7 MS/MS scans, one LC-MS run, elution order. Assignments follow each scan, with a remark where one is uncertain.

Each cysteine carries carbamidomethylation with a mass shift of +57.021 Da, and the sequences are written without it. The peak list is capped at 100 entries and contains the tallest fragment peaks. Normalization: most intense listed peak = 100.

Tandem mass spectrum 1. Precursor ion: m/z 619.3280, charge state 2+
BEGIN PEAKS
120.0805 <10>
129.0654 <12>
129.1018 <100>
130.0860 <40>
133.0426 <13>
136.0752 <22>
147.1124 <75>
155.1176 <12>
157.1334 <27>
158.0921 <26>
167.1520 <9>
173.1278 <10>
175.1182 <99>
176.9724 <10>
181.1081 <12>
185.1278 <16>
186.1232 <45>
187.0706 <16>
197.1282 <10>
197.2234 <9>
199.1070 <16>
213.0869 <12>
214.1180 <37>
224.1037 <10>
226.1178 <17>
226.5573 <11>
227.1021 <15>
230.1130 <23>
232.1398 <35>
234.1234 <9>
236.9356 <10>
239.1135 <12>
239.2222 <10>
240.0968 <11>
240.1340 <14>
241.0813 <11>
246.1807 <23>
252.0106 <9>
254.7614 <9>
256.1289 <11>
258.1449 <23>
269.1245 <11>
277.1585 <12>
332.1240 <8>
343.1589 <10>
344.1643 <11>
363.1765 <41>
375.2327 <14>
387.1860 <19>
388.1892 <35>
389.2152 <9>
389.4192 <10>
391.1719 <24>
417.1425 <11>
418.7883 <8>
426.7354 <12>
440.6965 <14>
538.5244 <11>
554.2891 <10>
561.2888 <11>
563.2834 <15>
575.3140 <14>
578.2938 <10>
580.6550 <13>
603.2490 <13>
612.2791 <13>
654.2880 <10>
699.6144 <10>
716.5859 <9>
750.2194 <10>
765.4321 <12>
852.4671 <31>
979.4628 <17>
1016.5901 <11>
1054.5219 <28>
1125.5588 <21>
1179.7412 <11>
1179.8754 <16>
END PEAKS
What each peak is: no ion series assigned
Possible identities: not identified

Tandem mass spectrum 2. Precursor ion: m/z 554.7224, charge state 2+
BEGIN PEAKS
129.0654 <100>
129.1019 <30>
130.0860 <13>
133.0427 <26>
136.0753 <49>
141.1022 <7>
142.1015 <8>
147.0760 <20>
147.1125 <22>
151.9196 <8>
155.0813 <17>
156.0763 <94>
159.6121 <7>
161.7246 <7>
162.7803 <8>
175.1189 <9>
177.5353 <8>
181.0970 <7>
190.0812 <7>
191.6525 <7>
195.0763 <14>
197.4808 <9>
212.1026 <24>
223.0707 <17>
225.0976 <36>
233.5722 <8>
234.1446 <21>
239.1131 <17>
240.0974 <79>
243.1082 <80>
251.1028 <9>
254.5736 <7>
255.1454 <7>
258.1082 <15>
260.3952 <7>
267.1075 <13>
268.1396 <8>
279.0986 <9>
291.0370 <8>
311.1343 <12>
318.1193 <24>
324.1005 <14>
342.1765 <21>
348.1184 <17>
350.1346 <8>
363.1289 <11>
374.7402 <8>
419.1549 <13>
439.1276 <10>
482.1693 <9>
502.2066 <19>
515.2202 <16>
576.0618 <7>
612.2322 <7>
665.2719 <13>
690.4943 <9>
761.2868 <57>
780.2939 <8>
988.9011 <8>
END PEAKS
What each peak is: no ion series assigned
Possible identities: unidentified

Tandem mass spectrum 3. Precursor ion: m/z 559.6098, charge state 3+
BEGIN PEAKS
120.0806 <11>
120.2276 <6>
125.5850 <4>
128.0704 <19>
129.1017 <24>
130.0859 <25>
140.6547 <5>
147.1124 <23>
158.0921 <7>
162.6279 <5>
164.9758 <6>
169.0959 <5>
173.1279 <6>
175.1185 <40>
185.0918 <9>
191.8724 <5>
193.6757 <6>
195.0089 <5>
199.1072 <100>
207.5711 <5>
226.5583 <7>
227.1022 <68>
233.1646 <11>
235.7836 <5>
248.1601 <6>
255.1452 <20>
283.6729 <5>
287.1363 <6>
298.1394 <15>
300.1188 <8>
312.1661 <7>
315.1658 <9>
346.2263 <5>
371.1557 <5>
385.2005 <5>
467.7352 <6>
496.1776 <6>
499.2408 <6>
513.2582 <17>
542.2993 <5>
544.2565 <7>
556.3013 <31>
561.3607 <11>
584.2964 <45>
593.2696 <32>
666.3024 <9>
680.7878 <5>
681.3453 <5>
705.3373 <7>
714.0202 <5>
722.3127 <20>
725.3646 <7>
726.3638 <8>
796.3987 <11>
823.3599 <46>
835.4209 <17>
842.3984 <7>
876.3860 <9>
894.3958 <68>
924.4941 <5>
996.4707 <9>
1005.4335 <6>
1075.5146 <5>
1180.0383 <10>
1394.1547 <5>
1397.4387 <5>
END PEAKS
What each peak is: 129.1017 is y1-H2O, 130.0859 is y1-NH3, 147.1124 is y1, 385.2005 is b3, 513.2582 is b4, 544.2565 is b10++, 556.3013 is a5, 584.2964 is b5, 681.3453 is b6, 705.3373 is y6, 835.4209 is b8, 842.3984 is y7, 996.4707 is y9, 1075.5146 is y10-H2O
Possible identities:
  RPMQAPPGHDQDSLK | 99%

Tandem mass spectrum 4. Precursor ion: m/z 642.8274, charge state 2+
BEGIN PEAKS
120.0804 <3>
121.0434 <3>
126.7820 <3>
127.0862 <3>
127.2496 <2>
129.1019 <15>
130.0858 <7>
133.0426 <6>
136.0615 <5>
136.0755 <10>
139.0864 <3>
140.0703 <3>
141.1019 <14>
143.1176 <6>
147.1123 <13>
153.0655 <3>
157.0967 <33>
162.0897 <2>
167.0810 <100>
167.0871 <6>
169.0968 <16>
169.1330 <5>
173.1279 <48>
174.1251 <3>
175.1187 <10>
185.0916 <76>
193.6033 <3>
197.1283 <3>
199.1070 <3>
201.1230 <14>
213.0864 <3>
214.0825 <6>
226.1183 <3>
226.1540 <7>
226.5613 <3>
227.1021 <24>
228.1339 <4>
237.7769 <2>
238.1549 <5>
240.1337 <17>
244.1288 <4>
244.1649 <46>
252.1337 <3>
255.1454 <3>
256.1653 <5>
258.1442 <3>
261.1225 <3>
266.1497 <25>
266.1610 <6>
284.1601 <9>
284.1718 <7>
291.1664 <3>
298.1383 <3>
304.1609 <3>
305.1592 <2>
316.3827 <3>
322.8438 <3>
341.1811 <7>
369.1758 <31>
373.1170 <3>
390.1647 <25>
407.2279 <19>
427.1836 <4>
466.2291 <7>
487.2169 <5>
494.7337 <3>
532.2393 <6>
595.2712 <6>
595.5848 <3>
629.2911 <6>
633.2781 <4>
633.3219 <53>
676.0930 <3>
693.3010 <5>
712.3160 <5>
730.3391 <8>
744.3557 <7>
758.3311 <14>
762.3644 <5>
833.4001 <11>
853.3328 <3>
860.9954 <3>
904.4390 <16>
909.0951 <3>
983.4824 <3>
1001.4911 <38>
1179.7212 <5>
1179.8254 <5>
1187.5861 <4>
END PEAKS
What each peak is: no ion series assigned
Possible identities: no confident match

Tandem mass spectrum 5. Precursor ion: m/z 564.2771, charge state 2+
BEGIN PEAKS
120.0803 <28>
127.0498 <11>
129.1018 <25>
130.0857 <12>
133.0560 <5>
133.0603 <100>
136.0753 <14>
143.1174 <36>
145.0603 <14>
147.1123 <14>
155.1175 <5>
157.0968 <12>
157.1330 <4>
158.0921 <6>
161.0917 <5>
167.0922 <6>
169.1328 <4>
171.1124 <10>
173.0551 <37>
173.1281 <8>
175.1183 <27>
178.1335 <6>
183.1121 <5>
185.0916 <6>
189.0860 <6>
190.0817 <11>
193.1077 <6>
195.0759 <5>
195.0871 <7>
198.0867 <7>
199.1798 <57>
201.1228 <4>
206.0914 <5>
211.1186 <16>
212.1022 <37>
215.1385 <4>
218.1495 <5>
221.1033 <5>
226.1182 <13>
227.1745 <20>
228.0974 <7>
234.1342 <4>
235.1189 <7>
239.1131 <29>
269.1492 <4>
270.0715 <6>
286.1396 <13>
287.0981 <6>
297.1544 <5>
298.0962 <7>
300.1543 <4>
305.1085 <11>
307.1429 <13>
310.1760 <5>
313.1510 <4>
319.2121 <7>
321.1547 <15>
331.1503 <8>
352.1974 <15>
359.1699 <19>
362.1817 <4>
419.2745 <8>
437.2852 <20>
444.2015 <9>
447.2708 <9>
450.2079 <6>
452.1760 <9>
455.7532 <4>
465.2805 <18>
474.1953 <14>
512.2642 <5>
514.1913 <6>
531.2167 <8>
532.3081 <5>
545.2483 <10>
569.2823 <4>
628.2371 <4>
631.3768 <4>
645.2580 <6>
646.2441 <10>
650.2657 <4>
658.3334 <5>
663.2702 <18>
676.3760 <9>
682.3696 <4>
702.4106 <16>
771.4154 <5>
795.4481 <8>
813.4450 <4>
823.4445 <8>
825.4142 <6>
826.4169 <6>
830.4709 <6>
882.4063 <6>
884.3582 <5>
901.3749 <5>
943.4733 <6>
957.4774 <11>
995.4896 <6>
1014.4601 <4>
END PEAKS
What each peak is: no ion series assigned
Possible identities: unidentified

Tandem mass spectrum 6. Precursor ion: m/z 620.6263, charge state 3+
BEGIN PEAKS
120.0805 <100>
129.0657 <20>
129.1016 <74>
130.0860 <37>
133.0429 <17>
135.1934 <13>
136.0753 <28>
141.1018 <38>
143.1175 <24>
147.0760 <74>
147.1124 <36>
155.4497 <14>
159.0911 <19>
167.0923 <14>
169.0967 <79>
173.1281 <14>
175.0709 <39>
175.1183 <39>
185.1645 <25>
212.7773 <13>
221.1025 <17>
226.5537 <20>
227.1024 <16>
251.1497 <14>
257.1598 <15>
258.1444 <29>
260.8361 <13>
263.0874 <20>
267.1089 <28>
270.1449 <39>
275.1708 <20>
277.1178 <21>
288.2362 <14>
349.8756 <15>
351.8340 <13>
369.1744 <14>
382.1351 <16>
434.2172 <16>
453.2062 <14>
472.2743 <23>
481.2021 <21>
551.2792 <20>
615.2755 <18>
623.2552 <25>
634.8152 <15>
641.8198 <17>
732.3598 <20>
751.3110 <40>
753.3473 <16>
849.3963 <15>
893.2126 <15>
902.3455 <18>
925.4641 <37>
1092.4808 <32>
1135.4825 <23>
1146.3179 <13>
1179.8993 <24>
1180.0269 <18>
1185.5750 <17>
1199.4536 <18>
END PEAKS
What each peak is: no ion series assigned
Possible identities: not identified

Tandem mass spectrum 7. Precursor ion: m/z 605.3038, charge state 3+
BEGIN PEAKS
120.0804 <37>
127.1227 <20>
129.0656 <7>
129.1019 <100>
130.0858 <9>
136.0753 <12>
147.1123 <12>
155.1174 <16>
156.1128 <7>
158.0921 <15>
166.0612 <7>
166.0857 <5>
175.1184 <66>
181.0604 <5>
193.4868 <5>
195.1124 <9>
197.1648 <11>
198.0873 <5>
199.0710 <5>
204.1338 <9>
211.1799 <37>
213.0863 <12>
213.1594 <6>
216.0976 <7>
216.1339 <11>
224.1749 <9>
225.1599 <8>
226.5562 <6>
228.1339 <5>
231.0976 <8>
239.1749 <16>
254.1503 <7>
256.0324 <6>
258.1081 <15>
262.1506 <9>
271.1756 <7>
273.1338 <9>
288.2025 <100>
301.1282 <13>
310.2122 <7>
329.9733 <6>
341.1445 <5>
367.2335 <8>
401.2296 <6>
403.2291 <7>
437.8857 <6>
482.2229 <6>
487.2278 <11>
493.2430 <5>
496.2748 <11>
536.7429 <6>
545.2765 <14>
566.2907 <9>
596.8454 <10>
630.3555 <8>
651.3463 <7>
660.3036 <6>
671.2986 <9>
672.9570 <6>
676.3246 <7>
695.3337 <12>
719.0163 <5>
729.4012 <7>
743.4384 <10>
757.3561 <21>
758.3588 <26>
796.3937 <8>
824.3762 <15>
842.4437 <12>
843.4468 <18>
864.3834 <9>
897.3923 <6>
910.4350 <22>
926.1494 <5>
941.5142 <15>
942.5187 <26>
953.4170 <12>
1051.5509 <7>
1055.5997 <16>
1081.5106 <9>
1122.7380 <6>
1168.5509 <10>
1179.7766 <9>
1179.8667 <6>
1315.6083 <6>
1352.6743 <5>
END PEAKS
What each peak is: 120.0804 is imm. F, 136.0753 is imm. Y, 158.0921 is y1-NH3, 175.1184 is y1, 224.1749 is b2-H2O, 225.1599 is b2-NH3, 271.1756 is y2-NH3, 288.2025 is y2, 403.2291 is y3, 482.2229 is y11+++, 566.2907 is y4, 695.3337 is y5, 824.3762 is y6, 953.4170 is y7, 1081.5106 is y8, 1168.5509 is y9, 1315.6083 is y10
Possible identities:
  KLQEFSKEEEYDIR | 99%

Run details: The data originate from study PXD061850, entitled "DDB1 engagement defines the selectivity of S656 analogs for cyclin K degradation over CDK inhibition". Biological source: Homo sapiens. The study characterises S656, a molecular glue degrader that drives CRL4-dependent degradation of cyclin K, found in a phenotypic screen of primary acute myeloid leukemia specimens. Whole-proteome mass spectrometry compared OCI-AML5 cells treated for 5 hours with 8 µM S656 or DMSO vehicle in biological triplicate. OCI-AML5 cells treated with DMSO or 8 µM S656 for 5 h, lysed in Triton X-100 buffer, trypsin digested; Q Exactive HF with FAIMS stepping six compensation voltages, m/z 540-661 window; PEAKS X Pro and DEP analysis. Sample conditions: strain: OCI-AML5; material: cells. Proteins were proteolysed with trypsin. These are HCD spectra acquired on Q Exactive HF.